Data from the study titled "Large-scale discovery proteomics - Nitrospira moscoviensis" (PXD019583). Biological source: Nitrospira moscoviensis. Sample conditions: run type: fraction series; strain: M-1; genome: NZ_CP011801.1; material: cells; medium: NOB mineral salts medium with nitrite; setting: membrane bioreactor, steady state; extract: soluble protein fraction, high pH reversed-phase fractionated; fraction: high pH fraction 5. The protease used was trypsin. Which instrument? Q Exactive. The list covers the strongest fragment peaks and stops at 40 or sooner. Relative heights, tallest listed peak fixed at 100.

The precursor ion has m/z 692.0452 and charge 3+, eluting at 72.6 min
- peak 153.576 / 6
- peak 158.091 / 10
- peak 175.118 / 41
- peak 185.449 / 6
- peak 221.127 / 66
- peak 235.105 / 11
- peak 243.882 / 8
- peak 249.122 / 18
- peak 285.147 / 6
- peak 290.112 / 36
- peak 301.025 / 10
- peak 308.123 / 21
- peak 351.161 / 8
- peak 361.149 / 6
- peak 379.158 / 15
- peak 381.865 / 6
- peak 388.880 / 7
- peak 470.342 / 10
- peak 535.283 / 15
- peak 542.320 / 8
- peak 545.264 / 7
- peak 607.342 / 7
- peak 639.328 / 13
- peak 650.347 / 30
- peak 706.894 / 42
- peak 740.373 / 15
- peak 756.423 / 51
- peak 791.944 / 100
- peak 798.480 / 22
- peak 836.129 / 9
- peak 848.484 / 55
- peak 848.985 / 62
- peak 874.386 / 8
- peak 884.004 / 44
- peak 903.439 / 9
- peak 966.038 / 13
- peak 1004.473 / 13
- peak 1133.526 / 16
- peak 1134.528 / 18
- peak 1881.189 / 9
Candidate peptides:
1. GSYALAVISEREPGTLIAAR, 0.90
Mods: none
Elemental formula: C91H152N26O29
Calculated mass: 2073.1219 Da
Mass error: -3.9 ppm
Matched intensity: 67%
Backbone bonds with an ion: 9 of 19
Protein match: Glutamine--fructose-6-phosphate aminotransferase [isomerizing] (glmS, A0A0K2GGT3)
Taxon: Nitrospira moscoviensis
Order not shown by the fragments: G1-Y3, S9-E10, R11-E12, P13-A19
Peak assignments:
y1-NH3: 158.091
y1: 175.118
internal-YA: 235.105
b3-H2O: 290.112
b3: 308.123
a4: 351.161
b4-H2O: 361.149
b4: 379.158
y10++: 542.320
b6-H2O: 545.264
y12++: 650.347
y13++: 706.894
y14++: 756.423
y15++: 791.944
y8: 798.480
y16++: 848.484
y16++ isotope: 848.985
y17++: 884.004
Probably mixed in: TFETYTGYLMR [z=2] - b2 249.122, y5 639.328, y6 740.373, y7 903.439, y8 1004.473, y9 1133.526